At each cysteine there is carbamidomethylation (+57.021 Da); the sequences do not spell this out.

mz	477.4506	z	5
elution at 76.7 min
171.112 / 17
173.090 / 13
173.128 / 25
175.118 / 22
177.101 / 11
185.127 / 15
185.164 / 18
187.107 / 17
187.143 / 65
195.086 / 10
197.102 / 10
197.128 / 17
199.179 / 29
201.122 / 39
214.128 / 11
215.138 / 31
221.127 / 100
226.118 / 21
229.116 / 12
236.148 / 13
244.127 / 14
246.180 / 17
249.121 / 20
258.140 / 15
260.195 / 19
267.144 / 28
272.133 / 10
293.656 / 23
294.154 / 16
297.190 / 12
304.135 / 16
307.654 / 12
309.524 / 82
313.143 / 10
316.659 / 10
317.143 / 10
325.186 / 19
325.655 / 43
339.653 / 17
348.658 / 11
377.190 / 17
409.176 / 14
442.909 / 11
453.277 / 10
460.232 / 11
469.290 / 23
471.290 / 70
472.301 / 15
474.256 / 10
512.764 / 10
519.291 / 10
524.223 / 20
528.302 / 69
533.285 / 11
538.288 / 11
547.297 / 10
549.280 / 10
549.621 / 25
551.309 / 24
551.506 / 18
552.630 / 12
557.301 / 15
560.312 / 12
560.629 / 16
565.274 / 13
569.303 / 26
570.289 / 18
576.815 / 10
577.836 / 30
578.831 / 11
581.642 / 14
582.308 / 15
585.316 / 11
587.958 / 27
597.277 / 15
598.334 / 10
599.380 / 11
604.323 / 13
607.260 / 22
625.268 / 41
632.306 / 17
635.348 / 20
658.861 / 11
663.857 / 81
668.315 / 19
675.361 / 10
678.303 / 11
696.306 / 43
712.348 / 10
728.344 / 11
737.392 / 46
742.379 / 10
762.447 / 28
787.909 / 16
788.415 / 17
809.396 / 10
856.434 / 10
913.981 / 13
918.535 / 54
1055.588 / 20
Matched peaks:
246.180 y2
471.290 y5
236.148 y5²⁺
599.380 y6
762.447 y7
918.535 y9
1055.588 y10
528.302 y10²⁺
577.836 y11²⁺
635.348 y12²⁺
663.857 y13²⁺
442.909 y13³⁺
737.392 y14²⁺
787.909 y15²⁺
214.128 b2
377.190 b3
524.223 b4
625.268 b5
313.143 b5²⁺
696.306 b6
348.658 b6²⁺
809.396 b7
197.102 b2-NH3
607.260 b5-H2O
304.135 b5-H2O²⁺
678.303 b6-H2O
339.653 b6-H2O²⁺
597.277 a5
668.315 a6
226.118 internal-PGA
294.154 internal-VHG
325.186 internal-PGAV
788.415 y15²⁺ iso1
Top hit: GRYM[Oxidation]TALTFGN[Deamidated]VHGVYKPGAVK - 98%
Monoisotopic mass: 2382.2154 Da
Precursor error: +0.5 ppm
Backbone bonds with an ion: 16 of 21
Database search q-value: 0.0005
Measured neutral mass: 2382.217 Da
Stretches of unproven order: G1-R2, G14-V15, P18-A20, V21-K22

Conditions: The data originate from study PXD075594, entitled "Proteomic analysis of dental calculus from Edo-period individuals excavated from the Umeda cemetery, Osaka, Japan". Calculus (<10 mg) decalcified with EDTA (Tryps-IN protocol); EDTA supernatant and washed pellet fractions digested with trypsin and Lys-C, C18 StageTip cleanup; LC-MS/MS on Orbitrap Q Exactive Plus. Sample conditions: organism: Homo sapiens; material: dental calculus (archaeological). Proteolytic enzyme: trypsin. The fragmentation method was HCD, and the measurements were made on Q Exactive Plus.